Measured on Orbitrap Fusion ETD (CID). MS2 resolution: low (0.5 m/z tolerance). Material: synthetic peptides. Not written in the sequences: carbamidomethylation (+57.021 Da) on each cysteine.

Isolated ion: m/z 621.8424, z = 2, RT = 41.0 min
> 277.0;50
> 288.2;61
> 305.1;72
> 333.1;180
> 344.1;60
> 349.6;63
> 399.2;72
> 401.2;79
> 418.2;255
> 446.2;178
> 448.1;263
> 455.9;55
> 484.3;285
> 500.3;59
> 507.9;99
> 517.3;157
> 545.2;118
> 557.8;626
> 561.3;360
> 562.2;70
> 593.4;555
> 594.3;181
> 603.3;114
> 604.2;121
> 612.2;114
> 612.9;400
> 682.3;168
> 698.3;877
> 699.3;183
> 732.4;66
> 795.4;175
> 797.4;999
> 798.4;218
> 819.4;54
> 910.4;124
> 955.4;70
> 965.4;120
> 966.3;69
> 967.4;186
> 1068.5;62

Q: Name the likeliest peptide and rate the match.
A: GAFGIVHLCLR
Posterior probability: 0.99

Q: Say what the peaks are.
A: y2 = 288.2, a4 = 305.1, b4 = 333.1, y5^2 = 349.6, y6^2 = 399.2, a5 = 418.2, b5 = 446.2, y3 = 448.1, y7^2 = 455.9, y8^2 = 484.3, a6 = 517.3, b6 = 545.2, y9^2 = 557.8, y4 = 561.3, y4 iso1 = 562.2, y10^2 = 593.4, parent-H2O^2 = 612.9, b7 = 682.3, y5 = 698.3, y5 iso1 = 699.3, b8 = 795.4, y6 = 797.4, y6 iso1 = 798.4, y7 = 910.4, b9 = 955.4, y8 = 967.4, b10 = 1068.5

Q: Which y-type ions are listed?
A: y2, y3, y4, y5, y6, y7, y8, y9 and y10.